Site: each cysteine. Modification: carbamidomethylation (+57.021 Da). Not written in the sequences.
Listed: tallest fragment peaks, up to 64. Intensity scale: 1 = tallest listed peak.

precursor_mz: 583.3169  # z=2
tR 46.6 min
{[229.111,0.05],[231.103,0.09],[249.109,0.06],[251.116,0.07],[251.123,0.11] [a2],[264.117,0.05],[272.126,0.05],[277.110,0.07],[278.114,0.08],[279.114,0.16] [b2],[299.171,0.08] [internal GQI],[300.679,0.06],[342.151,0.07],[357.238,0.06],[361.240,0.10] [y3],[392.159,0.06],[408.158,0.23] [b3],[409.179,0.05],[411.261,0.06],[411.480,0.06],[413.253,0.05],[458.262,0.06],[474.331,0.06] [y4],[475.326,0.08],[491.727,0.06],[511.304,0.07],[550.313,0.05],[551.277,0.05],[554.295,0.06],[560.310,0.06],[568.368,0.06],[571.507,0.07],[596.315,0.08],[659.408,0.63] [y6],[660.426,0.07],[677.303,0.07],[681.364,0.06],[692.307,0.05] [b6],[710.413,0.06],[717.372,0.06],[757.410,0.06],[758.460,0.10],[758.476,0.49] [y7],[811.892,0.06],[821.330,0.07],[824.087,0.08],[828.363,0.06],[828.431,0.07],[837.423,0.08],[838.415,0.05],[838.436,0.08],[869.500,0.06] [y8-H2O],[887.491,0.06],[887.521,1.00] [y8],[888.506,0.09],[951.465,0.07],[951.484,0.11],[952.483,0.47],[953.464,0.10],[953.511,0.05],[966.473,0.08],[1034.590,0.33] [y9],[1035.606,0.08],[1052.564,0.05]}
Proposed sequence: MFEVGQIITK
Conf.: confident, 99%
Modified residues: none
Formula: C53H88N12O15S
Mass error: -1.7 ppm
Intensity explained: 46%
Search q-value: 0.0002
Source protein: MaoC-like domain-containing protein (NEF87_004363, A0ABY6HXH3)
Protein's organism: Candidatus Lokiarchaeum
Measured neutral mass: 1164.619 Da

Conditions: Sample from Candidatus Lokiarchaeum ossiferum. Experimental condition: material: formaldehyde-crosslinked cell lysate; treatment: IgG beads (control); extract: immunoprecipitation, on-bead digest. Cleavage enzyme: trypsin. For these measurements the instrument was timsTOF HT.